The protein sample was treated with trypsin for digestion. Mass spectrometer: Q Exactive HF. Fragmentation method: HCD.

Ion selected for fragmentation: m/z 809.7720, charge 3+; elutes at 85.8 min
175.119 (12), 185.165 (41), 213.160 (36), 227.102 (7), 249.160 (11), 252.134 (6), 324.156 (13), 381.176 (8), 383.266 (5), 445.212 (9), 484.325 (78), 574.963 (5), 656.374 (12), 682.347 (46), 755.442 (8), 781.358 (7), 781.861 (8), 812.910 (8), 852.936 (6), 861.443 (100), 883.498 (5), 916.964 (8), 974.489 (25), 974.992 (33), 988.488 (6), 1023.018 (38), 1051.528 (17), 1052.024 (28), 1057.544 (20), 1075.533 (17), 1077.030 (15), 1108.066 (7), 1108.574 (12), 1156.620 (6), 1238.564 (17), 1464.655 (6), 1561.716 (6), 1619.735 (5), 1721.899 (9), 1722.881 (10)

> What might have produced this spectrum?
LVLGPPEPPFSHVC[+71.0371]QVGDPVLR
Confidence: very likely

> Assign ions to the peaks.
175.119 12 y1
185.165 41 a2
213.160 36 b2
227.102 7 int(PE)
249.160 11 ?
252.134 6 int(GPP)
324.156 13 int(PPE)
381.176 8 int(GPPE)
383.266 5 b4
445.212 9 ?
484.325 78 y4
574.963 5 ?
656.374 12 y6
682.347 46 y12-17^2+
755.442 8 y7
781.358 7 ?
781.861 8 ?
812.910 8 y14^2+
852.936 6 y15-17^2+
861.443 100 y15^2+
883.498 5 y8
916.964 8 y16-18^2+
974.489 25 y17^2+
974.992 33 y17^2+ isotope
988.488 6 ?
1023.018 38 y18^2+
1051.528 17 y19^2+
1052.024 28 y19^2+ isotope
1057.544 20 y9
1075.533 17 ?
1077.030 15 ?
1108.066 7 y20^2+
1108.574 12 y20^2+ isotope
1156.620 6 y10
1238.564 17 ?
1464.655 6 ?
1561.716 6 ?
1619.735 5 ?
1721.899 9 y15
1722.881 10 ?